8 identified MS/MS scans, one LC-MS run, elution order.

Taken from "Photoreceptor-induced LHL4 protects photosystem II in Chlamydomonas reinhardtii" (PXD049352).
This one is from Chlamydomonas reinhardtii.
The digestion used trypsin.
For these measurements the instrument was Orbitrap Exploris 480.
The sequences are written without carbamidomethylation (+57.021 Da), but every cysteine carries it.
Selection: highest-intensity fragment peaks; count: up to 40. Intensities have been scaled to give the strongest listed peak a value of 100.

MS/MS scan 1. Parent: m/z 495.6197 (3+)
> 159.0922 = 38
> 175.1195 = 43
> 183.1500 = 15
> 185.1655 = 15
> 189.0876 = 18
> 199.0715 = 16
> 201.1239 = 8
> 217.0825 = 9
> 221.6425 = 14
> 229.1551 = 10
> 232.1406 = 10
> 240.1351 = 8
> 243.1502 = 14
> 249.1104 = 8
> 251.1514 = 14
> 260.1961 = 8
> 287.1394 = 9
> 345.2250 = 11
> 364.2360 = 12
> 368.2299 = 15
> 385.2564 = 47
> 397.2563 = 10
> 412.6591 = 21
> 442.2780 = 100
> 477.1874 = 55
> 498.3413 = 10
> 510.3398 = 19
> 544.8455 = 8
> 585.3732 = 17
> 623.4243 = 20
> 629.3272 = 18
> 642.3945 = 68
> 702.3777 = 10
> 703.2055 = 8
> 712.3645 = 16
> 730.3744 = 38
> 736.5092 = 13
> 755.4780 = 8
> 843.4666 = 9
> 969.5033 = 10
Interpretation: LTREETLGSLPIR
Estimated confidence: firm, 99%
From protein: Uncharacterized protein (CHLRE_06g266900v5, A0A2K3DN15) | Protein positions: 147-159 | Observed mass: 1483.837 Da | Order taken from the database: L1-E5, P11-I12
Interpreted peaks:
> 159.0922 = 38 = unassigned
> 175.1195 = 43 = y1
> 183.1500 = 15 = unassigned
> 185.1655 = 15 = unassigned
> 189.0876 = 18 = unassigned
> 199.0715 = 16 = unassigned
> 201.1239 = 8 = unassigned
> 217.0825 = 9 = unassigned
> 221.6425 = 14 = unassigned
> 229.1551 = 10 = unassigned
> 232.1406 = 10 = unassigned
> 240.1351 = 8 = unassigned
> 243.1502 = 14 = unassigned
> 249.1104 = 8 = unassigned
> 251.1514 = 14 = unassigned
> 260.1961 = 8 = unassigned
> 287.1394 = 9 = unassigned
> 345.2250 = 11 = unassigned
> 364.2360 = 12 = unassigned
> 368.2299 = 15 = y3-NH3
> 385.2564 = 47 = y3
> 397.2563 = 10 = unassigned
> 412.6591 = 21 = unassigned
> 442.2780 = 100 = unassigned
> 477.1874 = 55 = unassigned
> 498.3413 = 10 = y4
> 510.3398 = 19 = unassigned
> 544.8455 = 8 = unassigned
> 585.3732 = 17 = y5
> 623.4243 = 20 = unassigned
> 629.3272 = 18 = b5
> 642.3945 = 68 = y6
> 702.3777 = 10 = a6
> 703.2055 = 8 = unassigned
> 712.3645 = 16 = b6-H2O
> 730.3744 = 38 = b6
> 736.5092 = 13 = unassigned
> 755.4780 = 8 = y7
> 843.4666 = 9 = b7
> 969.5033 = 10 = b9-H2O

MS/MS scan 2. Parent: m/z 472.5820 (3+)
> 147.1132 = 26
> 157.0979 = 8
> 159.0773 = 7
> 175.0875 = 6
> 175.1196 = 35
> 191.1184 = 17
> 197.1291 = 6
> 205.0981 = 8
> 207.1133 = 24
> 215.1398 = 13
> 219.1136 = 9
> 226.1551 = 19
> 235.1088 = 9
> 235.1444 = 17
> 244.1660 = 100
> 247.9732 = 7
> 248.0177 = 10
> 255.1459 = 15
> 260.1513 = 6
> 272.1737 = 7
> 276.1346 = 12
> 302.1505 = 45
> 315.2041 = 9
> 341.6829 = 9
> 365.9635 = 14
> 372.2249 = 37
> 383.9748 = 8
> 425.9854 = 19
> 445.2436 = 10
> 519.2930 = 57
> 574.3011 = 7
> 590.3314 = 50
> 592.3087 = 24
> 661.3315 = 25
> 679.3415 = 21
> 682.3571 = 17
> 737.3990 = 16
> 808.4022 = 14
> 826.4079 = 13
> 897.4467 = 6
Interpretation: KTGTGFSFAFGAPK
Estimated confidence: firm, 99%
From protein: Uncharacterized protein (CHLRE_02g081250v5, A0A2K3E0L8) | Protein positions: 385-398 | Observed mass: 1414.724 Da | Order taken from the database: K1-G5
Interpreted peaks:
> 147.1132 = 26 = y1
> 157.0979 = 8 = unassigned
> 159.0773 = 7 = int TG
> 175.0875 = 6 = unassigned
> 175.1196 = 35 = unassigned
> 191.1184 = 17 = int FA-CO
> 197.1291 = 6 = unassigned
> 205.0981 = 8 = int GF
> 207.1133 = 24 = int FS-CO
> 215.1398 = 13 = unassigned
> 219.1136 = 9 = int FA
> 226.1551 = 19 = y2-H2O
> 235.1088 = 9 = int FS
> 235.1444 = 17 = unassigned
> 244.1660 = 100 = y2
> 247.9732 = 7 = unassigned
> 248.0177 = 10 = unassigned
> 255.1459 = 15 = unassigned
> 260.1513 = 6 = y5^2
> 272.1737 = 7 = unassigned
> 276.1346 = 12 = int AFG
> 302.1505 = 45 = unassigned
> 315.2041 = 9 = y3
> 341.6829 = 9 = unassigned
> 365.9635 = 14 = unassigned
> 372.2249 = 37 = y4
> 383.9748 = 8 = unassigned
> 425.9854 = 19 = unassigned
> 445.2436 = 10 = b5
> 519.2930 = 57 = y5
> 574.3011 = 7 = b6-H2O
> 590.3314 = 50 = y6
> 592.3087 = 24 = b6
> 661.3315 = 25 = b7-H2O
> 679.3415 = 21 = b7
> 682.3571 = 17 = unassigned
> 737.3990 = 16 = y7
> 808.4022 = 14 = b8-H2O
> 826.4079 = 13 = b8
> 897.4467 = 6 = b9

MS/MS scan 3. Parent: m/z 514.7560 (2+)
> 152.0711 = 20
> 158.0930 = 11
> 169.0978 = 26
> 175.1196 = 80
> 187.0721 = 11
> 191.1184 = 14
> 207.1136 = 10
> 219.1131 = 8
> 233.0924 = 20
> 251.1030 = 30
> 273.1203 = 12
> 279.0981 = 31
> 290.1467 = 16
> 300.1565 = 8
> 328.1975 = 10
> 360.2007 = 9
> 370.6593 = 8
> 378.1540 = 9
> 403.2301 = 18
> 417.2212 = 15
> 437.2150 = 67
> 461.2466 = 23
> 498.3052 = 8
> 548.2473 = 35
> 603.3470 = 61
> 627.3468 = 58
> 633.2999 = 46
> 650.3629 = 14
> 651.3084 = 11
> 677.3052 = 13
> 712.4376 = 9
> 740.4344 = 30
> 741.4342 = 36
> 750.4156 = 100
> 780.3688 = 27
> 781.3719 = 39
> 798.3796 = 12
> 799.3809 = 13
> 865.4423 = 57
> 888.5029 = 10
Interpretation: YDFSLLDR
Estimated confidence: firm, 99%
Observed mass: 1027.497 Da | Order taken from the database: S4-L5
Interpreted peaks:
> 152.0711 = 20 = unassigned
> 158.0930 = 11 = y1-NH3
> 169.0978 = 26 = unassigned
> 175.1196 = 80 = y1
> 187.0721 = 11 = unassigned
> 191.1184 = 14 = unassigned
> 207.1136 = 10 = unassigned
> 219.1131 = 8 = unassigned
> 233.0924 = 20 = unassigned
> 251.1030 = 30 = a2
> 273.1203 = 12 = y2-NH3
> 279.0981 = 31 = b2
> 290.1467 = 16 = y2
> 300.1565 = 8 = unassigned
> 328.1975 = 10 = unassigned
> 360.2007 = 9 = unassigned
> 370.6593 = 8 = unassigned
> 378.1540 = 9 = unassigned
> 403.2301 = 18 = y3
> 417.2212 = 15 = unassigned
> 437.2150 = 67 = unassigned
> 461.2466 = 23 = unassigned
> 498.3052 = 8 = y4-H2O
> 548.2473 = 35 = unassigned
> 603.3470 = 61 = y5
> 627.3468 = 58 = unassigned
> 633.2999 = 46 = unassigned
> 650.3629 = 14 = unassigned
> 651.3084 = 11 = unassigned
> 677.3052 = 13 = unassigned
> 712.4376 = 9 = unassigned
> 740.4344 = 30 = unassigned
> 741.4342 = 36 = unassigned
> 750.4156 = 100 = y6
> 780.3688 = 27 = unassigned
> 781.3719 = 39 = unassigned
> 798.3796 = 12 = unassigned
> 799.3809 = 13 = unassigned
> 865.4423 = 57 = y7
> 888.5029 = 10 = unassigned

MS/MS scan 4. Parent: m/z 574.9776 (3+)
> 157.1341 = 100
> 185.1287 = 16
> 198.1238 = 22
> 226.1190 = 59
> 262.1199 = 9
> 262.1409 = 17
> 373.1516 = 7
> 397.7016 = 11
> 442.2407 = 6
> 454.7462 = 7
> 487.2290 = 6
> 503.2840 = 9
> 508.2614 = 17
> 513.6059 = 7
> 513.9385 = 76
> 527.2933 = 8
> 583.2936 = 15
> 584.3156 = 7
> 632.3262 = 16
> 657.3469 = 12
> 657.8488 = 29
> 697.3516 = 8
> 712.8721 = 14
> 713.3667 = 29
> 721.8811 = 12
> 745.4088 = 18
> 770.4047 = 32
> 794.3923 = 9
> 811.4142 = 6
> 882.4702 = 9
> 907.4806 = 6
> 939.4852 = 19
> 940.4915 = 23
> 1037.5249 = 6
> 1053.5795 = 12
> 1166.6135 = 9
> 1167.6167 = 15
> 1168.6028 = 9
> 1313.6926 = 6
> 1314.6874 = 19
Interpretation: AIPQFNLGHLEQLDK
Estimated confidence: firm, 99%
From protein: Protoporphyrinogen oxidase (Ppx1, Q9T0P9) | Protein positions: 499-513 | Observed mass: 1721.911 Da | Order taken from the database: A1-I2, P3-Q4, N6-L7, Q12-L13, D14-K15
Interpreted peaks:
> 157.1341 = 100 = a2
> 185.1287 = 16 = b2
> 198.1238 = 22 = unassigned
> 226.1190 = 59 = unassigned
> 262.1199 = 9 = unassigned
> 262.1409 = 17 = y2
> 373.1516 = 7 = unassigned
> 397.7016 = 11 = unassigned
> 442.2407 = 6 = unassigned
> 454.7462 = 7 = unassigned
> 487.2290 = 6 = int PQFN
> 503.2840 = 9 = y4
> 508.2614 = 17 = unassigned
> 513.6059 = 7 = y13^3
> 513.9385 = 76 = unassigned
> 527.2933 = 8 = unassigned
> 583.2936 = 15 = unassigned
> 584.3156 = 7 = unassigned
> 632.3262 = 16 = y5
> 657.3469 = 12 = y11^2
> 657.8488 = 29 = unassigned
> 697.3516 = 8 = unassigned
> 712.8721 = 14 = y12-NH3^2
> 713.3667 = 29 = unassigned
> 721.8811 = 12 = unassigned
> 745.4088 = 18 = y6
> 770.4047 = 32 = unassigned
> 794.3923 = 9 = unassigned
> 811.4142 = 6 = unassigned
> 882.4702 = 9 = y7
> 907.4806 = 6 = unassigned
> 939.4852 = 19 = y8
> 940.4915 = 23 = unassigned
> 1037.5249 = 6 = unassigned
> 1053.5795 = 12 = unassigned
> 1166.6135 = 9 = y10
> 1167.6167 = 15 = unassigned
> 1168.6028 = 9 = unassigned
> 1313.6926 = 6 = y11
> 1314.6874 = 19 = unassigned

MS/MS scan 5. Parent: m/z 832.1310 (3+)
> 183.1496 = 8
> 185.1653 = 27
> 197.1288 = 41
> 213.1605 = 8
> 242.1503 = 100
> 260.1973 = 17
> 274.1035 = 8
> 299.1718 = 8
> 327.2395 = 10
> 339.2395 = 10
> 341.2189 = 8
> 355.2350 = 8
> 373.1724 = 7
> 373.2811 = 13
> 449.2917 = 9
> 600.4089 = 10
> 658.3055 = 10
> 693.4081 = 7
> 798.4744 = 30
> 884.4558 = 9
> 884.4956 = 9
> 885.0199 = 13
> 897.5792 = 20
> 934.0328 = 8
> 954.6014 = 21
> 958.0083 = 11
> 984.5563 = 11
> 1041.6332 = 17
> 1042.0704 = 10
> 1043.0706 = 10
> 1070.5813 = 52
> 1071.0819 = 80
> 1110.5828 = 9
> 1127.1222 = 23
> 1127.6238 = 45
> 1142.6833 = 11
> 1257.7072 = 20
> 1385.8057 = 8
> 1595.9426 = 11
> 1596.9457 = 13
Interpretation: AAVIGDTVGDPLKDTSGPSLNILIK
Estimated confidence: firm, 99%
From protein: H(+)-exporting diphosphatase (CHLRE_09g394436v5, A8J0B0) | Protein positions: 709-733 | Observed mass: 2493.371 Da | Order taken from the database: A1-V3, G9-D10, P11-L12, P18-L20, N21-I22, I24-K25
Interpreted peaks:
> 183.1496 = 8 = unassigned
> 185.1653 = 27 = int VI-CO
> 197.1288 = 41 = unassigned
> 213.1605 = 8 = int VI
> 242.1503 = 100 = b3
> 260.1973 = 17 = y2
> 274.1035 = 8 = int GDT
> 299.1718 = 8 = unassigned
> 327.2395 = 10 = a4
> 339.2395 = 10 = int PLK
> 341.2189 = 8 = int LNI
> 355.2350 = 8 = b4
> 373.1724 = 7 = int GDTV
> 373.2811 = 13 = y3
> 449.2917 = 9 = y8^2
> 600.4089 = 10 = y5
> 658.3055 = 10 = unassigned
> 693.4081 = 7 = y13^2
> 798.4744 = 30 = y15^2
> 884.4558 = 9 = unassigned
> 884.4956 = 9 = y17^2
> 885.0199 = 13 = unassigned
> 897.5792 = 20 = y8
> 934.0328 = 8 = y18^2
> 954.6014 = 21 = y9
> 958.0083 = 11 = unassigned
> 984.5563 = 11 = y19^2
> 1041.6332 = 17 = y10
> 1042.0704 = 10 = y20^2
> 1043.0706 = 10 = unassigned
> 1070.5813 = 52 = y21^2
> 1071.0819 = 80 = y21^2 13C
> 1110.5828 = 9 = unassigned
> 1127.1222 = 23 = y22^2
> 1127.6238 = 45 = y22^2 13C
> 1142.6833 = 11 = y11
> 1257.7072 = 20 = y12
> 1385.8057 = 8 = y13
> 1595.9426 = 11 = y15
> 1596.9457 = 13 = y15 13C

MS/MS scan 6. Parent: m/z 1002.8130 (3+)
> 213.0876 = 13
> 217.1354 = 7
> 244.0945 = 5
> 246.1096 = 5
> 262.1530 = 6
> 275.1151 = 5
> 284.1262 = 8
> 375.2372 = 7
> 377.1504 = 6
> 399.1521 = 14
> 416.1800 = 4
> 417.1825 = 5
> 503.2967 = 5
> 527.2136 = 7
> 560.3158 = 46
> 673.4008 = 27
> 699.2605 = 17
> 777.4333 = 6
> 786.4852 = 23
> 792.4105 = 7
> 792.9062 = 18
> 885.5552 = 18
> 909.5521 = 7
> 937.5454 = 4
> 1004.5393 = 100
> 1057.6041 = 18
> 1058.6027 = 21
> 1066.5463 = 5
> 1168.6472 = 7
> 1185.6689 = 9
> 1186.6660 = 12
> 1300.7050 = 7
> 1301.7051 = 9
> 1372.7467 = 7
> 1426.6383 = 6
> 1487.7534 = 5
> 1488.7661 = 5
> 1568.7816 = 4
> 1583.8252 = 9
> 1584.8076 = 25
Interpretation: STGMIDSMEGGPFLPDADQGDVIIGQISR
Estimated confidence: good, 90%
From protein: NAD(P)-binding domain-containing protein (CHLRE_06g274650v5, A0A2K3DNJ3) | Protein positions: 492-520 | Observed mass: 3005.417 Da | Order taken from the database: S1-G3, I5-L14, P15-A17, G20-D21, S28-R29
Interpreted peaks:
> 213.0876 = 13 = unassigned
> 217.1354 = 7 = unassigned
> 244.0945 = 5 = int EGG
> 246.1096 = 5 = b3
> 262.1530 = 6 = y2
> 275.1151 = 5 = unassigned
> 284.1262 = 8 = int PDA
> 375.2372 = 7 = y3
> 377.1504 = 6 = b4
> 399.1521 = 14 = int PDAD
> 416.1800 = 4 = unassigned
> 417.1825 = 5 = int GMID
> 503.2967 = 5 = y4
> 527.2136 = 7 = int PDADQ
> 560.3158 = 46 = y5
> 673.4008 = 27 = y6
> 699.2605 = 17 = unassigned
> 777.4333 = 6 = unassigned
> 786.4852 = 23 = y7
> 792.4105 = 7 = y15^2
> 792.9062 = 18 = unassigned
> 885.5552 = 18 = y8
> 909.5521 = 7 = unassigned
> 937.5454 = 4 = unassigned
> 1004.5393 = 100 = unassigned
> 1057.6041 = 18 = y10
> 1058.6027 = 21 = y10 13C
> 1066.5463 = 5 = unassigned
> 1168.6472 = 7 = y11-NH3
> 1185.6689 = 9 = y11
> 1186.6660 = 12 = y11 13C
> 1300.7050 = 7 = y12
> 1301.7051 = 9 = y12 13C
> 1372.7467 = 7 = unassigned
> 1426.6383 = 6 = unassigned
> 1487.7534 = 5 = unassigned
> 1488.7661 = 5 = unassigned
> 1568.7816 = 4 = unassigned
> 1583.8252 = 9 = y15
> 1584.8076 = 25 = unassigned

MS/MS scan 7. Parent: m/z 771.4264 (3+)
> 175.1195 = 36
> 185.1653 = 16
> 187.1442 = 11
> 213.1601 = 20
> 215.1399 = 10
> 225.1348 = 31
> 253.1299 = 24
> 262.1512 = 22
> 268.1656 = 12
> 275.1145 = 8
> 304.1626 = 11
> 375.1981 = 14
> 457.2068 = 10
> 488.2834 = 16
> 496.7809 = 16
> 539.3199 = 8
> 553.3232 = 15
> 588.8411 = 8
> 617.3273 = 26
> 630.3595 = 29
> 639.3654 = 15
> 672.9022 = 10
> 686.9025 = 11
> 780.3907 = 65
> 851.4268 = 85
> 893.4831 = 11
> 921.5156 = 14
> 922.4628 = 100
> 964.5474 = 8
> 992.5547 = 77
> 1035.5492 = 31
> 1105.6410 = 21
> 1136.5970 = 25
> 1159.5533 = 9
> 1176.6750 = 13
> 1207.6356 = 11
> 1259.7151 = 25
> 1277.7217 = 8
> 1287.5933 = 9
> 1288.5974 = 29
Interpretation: VLVTGHSLGGALATLAAYELAER
Estimated confidence: firm, 99%
From protein: Fungal lipase-type domain-containing protein (CHLRE_01g002400v5, A0A2K3E4U8) | Protein positions: 38-60 | Observed mass: 2311.257 Da | Order taken from the database: V1-L2, V3-G10
Interpreted peaks:
> 175.1195 = 36 = y1
> 185.1653 = 16 = a2
> 187.1442 = 11 = int TL-CO
> 213.1601 = 20 = b2
> 215.1399 = 10 = int TL
> 225.1348 = 31 = unassigned
> 253.1299 = 24 = unassigned
> 262.1512 = 22 = unassigned
> 268.1656 = 12 = unassigned
> 275.1145 = 8 = unassigned
> 304.1626 = 11 = y2
> 375.1981 = 14 = y3
> 457.2068 = 10 = unassigned
> 488.2834 = 16 = y4
> 496.7809 = 16 = b11^2
> 539.3199 = 8 = unassigned
> 553.3232 = 15 = b12^2
> 588.8411 = 8 = b13^2
> 617.3273 = 26 = y5
> 630.3595 = 29 = b14-H2O^2
> 639.3654 = 15 = b14^2
> 672.9022 = 10 = unassigned
> 686.9025 = 11 = b15-H2O^2
> 780.3907 = 65 = y6
> 851.4268 = 85 = y7
> 893.4831 = 11 = unassigned
> 921.5156 = 14 = b10
> 922.4628 = 100 = y8
> 964.5474 = 8 = unassigned
> 992.5547 = 77 = b11
> 1035.5492 = 31 = y9
> 1105.6410 = 21 = b12
> 1136.5970 = 25 = y10
> 1159.5533 = 9 = unassigned
> 1176.6750 = 13 = b13
> 1207.6356 = 11 = y11
> 1259.7151 = 25 = b14-H2O
> 1277.7217 = 8 = b14
> 1287.5933 = 9 = unassigned
> 1288.5974 = 29 = unassigned

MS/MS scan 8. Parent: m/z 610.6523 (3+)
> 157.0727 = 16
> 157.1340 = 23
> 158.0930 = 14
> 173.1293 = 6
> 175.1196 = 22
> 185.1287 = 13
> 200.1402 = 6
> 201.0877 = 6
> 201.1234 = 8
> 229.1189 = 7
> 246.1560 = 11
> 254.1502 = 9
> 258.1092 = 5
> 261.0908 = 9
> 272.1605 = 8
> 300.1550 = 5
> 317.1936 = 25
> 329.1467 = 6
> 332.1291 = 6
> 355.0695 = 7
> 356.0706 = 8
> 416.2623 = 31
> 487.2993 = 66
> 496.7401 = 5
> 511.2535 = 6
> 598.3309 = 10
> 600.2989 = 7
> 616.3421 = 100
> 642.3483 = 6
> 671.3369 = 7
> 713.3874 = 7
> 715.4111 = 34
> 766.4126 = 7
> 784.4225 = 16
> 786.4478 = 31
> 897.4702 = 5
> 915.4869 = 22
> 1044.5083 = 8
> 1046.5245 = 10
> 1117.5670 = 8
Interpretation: ALSLQEAAMEAVEAVAAR
Estimated confidence: firm, 99%
From protein: Uncharacterized protein (CHLRE_04g221550v5, A0A2K3DUD0) | Protein positions: 573-590 | Observed mass: 1828.935 Da | Order taken from the database: A1-L2, L4-E6
Interpreted peaks:
> 157.0727 = 16 = unassigned
> 157.1340 = 23 = a2
> 158.0930 = 14 = y1-NH3
> 173.1293 = 6 = int LS-CO
> 175.1196 = 22 = y1
> 185.1287 = 13 = b2
> 200.1402 = 6 = unassigned
> 201.0877 = 6 = int EA
> 201.1234 = 8 = int LS
> 229.1189 = 7 = int VE
> 246.1560 = 11 = y2
> 254.1502 = 9 = b3-H2O
> 258.1092 = 5 = int QE
> 261.0908 = 9 = int ME
> 272.1605 = 8 = b3
> 300.1550 = 5 = int EAV
> 317.1936 = 25 = y3
> 329.1467 = 6 = int QEA
> 332.1291 = 6 = int AME
> 355.0695 = 7 = unassigned
> 356.0706 = 8 = unassigned
> 416.2623 = 31 = y4
> 487.2993 = 66 = y5
> 496.7401 = 5 = unassigned
> 511.2535 = 6 = unassigned
> 598.3309 = 10 = y6-H2O
> 600.2989 = 7 = unassigned
> 616.3421 = 100 = y6
> 642.3483 = 6 = b6
> 671.3369 = 7 = unassigned
> 713.3874 = 7 = b7
> 715.4111 = 34 = y7
> 766.4126 = 7 = b8-H2O
> 784.4225 = 16 = b8
> 786.4478 = 31 = y8
> 897.4702 = 5 = unassigned
> 915.4869 = 22 = y9
> 1044.5083 = 8 = b10
> 1046.5245 = 10 = y10
> 1117.5670 = 8 = y11